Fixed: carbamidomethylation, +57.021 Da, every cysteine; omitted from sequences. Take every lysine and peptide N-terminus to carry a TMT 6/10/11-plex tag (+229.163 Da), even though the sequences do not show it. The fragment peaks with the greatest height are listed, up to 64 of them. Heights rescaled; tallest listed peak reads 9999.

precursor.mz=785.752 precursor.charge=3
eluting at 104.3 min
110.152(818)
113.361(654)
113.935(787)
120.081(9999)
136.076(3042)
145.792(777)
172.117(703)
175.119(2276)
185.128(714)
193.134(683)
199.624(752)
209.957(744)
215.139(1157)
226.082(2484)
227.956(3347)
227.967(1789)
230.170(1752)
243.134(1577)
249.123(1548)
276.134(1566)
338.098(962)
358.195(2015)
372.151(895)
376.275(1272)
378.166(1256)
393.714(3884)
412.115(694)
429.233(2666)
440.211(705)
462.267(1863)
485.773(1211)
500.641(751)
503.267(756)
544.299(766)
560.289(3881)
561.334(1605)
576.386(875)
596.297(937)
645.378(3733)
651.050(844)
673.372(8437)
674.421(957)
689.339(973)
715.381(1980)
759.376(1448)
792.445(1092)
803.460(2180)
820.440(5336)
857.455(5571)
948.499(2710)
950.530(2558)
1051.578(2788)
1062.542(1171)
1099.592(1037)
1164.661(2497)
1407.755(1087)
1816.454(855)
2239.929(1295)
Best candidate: GESGLFQNELTFEIVSSLR
Confidence in the match: 99%
Share of listed intensity explained: 60%; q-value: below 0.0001; Taxon: Drosophila melanogaster; Precursor neutral mass: 2354.234 Da
Matched peaks:
120.081: F immonium
175.119: y1
215.139: LT internal
230.170: tag ion
243.134: EL internal
249.123: TF internal
276.134: FQ internal
372.151: QNE internal
378.166: TFE internal
429.233: EIVS internal
462.267: y4
503.267: b3
560.289: b4
561.334: y5
645.378: a5
673.372: b5
674.421: y6
792.445: a6
803.460: y7
820.440: b6
948.499: b7
950.530: y8
1051.578: y9
1062.542: b8
1164.661: y10
1407.755: y12

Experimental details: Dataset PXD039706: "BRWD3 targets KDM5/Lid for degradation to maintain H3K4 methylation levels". Sampled organism(s): Drosophila melanogaster. Conditions of this sample: material: embryos; time: 18-24 h after egg laying; extract: anti-HA immunoprecipitation; mixed conditions: BRWD3-HA IP and Oregon-R control IP, 3 replicates each. Protease used: trypsin. Instrument and fragmentation method: Orbitrap Fusion, HCD.